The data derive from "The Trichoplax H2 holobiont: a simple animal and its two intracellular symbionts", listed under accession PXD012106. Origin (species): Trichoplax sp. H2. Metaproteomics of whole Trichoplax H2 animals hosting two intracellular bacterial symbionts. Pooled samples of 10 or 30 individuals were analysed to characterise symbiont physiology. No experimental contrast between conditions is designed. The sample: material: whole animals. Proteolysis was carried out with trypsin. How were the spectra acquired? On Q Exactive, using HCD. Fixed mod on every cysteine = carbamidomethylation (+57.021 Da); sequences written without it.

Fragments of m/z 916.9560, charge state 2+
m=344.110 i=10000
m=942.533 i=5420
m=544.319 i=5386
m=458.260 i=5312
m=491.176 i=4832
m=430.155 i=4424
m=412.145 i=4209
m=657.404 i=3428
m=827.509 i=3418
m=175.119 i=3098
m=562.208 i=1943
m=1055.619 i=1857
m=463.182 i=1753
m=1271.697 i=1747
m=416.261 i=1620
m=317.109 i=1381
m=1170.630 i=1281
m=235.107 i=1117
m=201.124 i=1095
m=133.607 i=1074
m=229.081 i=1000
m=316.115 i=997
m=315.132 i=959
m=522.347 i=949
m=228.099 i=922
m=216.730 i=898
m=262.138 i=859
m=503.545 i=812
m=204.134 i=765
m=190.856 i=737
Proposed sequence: [Acetyl]-GEDFATDLDGLIQQLR [99%]
Chemical formula: C79H125N21O29
Cleavages seen: 11 of 15
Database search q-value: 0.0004
Peak annotations: 175.119: y1, 229.081: b2, 316.115: a3, 344.110: b3, 416.261: y3, 463.182: a4, 491.176: b4, 544.319: y4, 562.208: b5, 657.404: y5, 827.509: y7, 942.533: y8, 1055.619: y9, 1271.697: y11